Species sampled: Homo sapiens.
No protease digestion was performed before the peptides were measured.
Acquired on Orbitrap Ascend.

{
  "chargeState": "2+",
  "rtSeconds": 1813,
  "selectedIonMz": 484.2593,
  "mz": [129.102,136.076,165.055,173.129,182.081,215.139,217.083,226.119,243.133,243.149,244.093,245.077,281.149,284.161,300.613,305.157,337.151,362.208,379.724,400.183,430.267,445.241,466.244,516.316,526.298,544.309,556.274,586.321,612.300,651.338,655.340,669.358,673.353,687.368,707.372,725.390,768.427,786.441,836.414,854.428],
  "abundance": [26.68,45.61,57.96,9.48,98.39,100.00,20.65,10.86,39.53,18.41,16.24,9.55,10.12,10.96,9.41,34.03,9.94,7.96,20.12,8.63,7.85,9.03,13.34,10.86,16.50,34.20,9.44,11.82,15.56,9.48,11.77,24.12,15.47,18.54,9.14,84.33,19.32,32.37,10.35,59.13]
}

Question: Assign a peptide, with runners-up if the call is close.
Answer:
* IENKTTVY: 99%

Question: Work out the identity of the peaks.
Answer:
136.076  imm(Y)
182.081  y1
215.139  a2
243.133  b2
244.093  int(EN)
281.149  y2
430.267  int(KTTV)
445.241  int(NKTT)
586.321  b5
669.358  b6-H2O
687.368  b6
707.372  y6-H2O
725.390  y6
768.427  b7-H2O
786.441  b7
836.414  y7-H2O
854.428  y7

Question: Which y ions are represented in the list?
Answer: y1, y2, y6 and y7.